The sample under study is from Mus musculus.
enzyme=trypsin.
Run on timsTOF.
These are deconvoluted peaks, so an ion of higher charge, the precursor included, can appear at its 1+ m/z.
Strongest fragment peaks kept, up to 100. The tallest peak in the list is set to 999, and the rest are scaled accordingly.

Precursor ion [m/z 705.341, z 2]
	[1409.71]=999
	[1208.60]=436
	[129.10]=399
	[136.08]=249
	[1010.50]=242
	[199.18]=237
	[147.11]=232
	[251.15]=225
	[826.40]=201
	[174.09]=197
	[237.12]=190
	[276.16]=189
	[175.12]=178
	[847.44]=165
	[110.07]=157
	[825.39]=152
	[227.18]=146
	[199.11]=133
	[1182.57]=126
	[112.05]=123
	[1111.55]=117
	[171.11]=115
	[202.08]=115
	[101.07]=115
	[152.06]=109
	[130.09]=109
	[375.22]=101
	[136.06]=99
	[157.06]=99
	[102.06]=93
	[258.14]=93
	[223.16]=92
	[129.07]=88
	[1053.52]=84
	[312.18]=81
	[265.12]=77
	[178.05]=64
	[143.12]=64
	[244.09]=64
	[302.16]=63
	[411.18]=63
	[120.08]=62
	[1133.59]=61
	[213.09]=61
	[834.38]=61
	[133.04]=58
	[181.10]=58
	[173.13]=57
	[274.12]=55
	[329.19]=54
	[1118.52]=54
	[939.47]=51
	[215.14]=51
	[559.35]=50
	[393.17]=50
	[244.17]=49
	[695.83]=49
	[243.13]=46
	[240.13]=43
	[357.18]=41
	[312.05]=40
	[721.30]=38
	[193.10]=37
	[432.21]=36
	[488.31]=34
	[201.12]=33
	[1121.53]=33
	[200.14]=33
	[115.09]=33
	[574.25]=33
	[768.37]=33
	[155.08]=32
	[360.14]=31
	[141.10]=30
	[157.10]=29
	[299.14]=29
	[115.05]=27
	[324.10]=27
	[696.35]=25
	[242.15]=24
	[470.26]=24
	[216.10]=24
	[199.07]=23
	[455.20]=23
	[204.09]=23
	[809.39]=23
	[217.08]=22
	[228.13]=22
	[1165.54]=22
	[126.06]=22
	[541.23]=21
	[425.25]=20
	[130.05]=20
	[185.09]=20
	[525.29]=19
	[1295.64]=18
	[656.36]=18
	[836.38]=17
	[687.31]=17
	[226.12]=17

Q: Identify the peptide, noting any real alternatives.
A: NSPTYC[+57.0215]QAIVEK
Confidence: firm

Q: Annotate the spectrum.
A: 1208.60 is y(10), 129.10 is y(1)-18, 136.08 is Imm-Y, 1010.50 is y(8), 147.11 is y(1), 174.09 is a(2), 847.44 is y(7), 1111.55 is y(9), 202.08 is b(2), 101.07 is Imm-Q, 130.09 is y(1)-17, 375.22 is y(3), 102.06 is Imm-E, 258.14 is y(2)-18, 133.04 is Imm-C(cam), 559.35 is y(5), 721.30 is int. PTYC[+57.0215]QA, 488.31 is y(4), 360.14 is int. C[+57.0215]QA, 299.14 is b(3), 1295.64 is y(11)

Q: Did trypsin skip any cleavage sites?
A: None were missed.

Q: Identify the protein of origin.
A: SEC23-interacting protein (Sec23ip, Q6NZC7), residues 539 to 550.

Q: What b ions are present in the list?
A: b2 and b3.

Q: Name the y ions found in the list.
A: y1, y3, y4, y5, y7, y8, y9, y10 and y11.